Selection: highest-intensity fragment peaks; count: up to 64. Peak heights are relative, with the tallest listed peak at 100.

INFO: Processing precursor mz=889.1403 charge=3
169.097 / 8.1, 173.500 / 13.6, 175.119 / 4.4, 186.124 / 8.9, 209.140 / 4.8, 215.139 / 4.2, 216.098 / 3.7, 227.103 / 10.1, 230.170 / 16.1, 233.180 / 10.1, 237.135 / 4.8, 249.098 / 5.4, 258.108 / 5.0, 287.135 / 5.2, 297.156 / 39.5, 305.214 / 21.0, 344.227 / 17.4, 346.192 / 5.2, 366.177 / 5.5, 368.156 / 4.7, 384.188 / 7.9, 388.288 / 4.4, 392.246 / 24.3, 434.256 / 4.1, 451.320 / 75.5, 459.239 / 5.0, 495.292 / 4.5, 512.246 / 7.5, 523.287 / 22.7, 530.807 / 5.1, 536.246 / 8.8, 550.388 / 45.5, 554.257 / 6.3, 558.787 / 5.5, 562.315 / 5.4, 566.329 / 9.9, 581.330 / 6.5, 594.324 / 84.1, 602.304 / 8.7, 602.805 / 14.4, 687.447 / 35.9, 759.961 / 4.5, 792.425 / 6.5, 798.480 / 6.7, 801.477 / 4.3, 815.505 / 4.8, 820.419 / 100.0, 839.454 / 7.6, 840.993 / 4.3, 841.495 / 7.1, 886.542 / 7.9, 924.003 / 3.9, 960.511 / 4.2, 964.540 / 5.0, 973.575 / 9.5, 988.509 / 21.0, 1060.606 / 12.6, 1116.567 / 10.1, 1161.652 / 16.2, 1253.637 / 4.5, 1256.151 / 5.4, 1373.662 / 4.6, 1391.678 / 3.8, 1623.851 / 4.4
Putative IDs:
#1 [TMTpro]-SMAPEPAQSSTITSSAQHVK[TMTpro] (0.99)
Modified residues: a TMTpro tag on the N-terminus and a TMTpro tag on K20
Calculated mass: 2664.4038 Da
Error: -1.8 ppm
Backbone bonds with an ion: 15 of 19
Organism: Rattus norvegicus
Residues the ladder does not order: P4-E5, P6-A7, S9-T11
Peak assignments: [(169.097, "internal-AP"), (209.140, "internal-HV-CO"), (215.139, "internal-TI"), (216.098, "internal-QS"), (227.103, "internal-PE"), (237.135, "internal-HV"), (287.135, "internal-AQS"), (297.156, "internal-PAQ"), (305.214, "whole tag"), (344.227, "y(3)++"), (384.188, "internal-PAQS"), (392.246, "b(1)"), (451.320, "y(1)"), (495.292, "a(2)"), (523.287, "b(2)"), (530.807, "y(7)++"), (550.388, "y(2)"), (566.329, "a(3)"), (581.330, "y(8)++"), (594.324, "b(3)"), (687.447, "y(3)"), (792.425, "a(5)"), (798.480, "y(4)-NH3"), (815.505, "y(4)"), (820.419, "b(5)"), (839.454, "y(13)++"), (886.542, "y(5)"), (960.511, "a(7)"), (973.575, "y(6)"), (988.509, "b(7)"), (1060.606, "y(7)"), (1116.567, "b(8)"), (1161.652, "y(8)"), (1373.662, "b(11)-H2O"), (1391.678, "b(11)")]

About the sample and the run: The origin of the sample is Rattus norvegicus. Experimental condition: material: whole brain. Enzymatic digestion was performed using trypsin. Instrument: Orbitrap Fusion, HCD.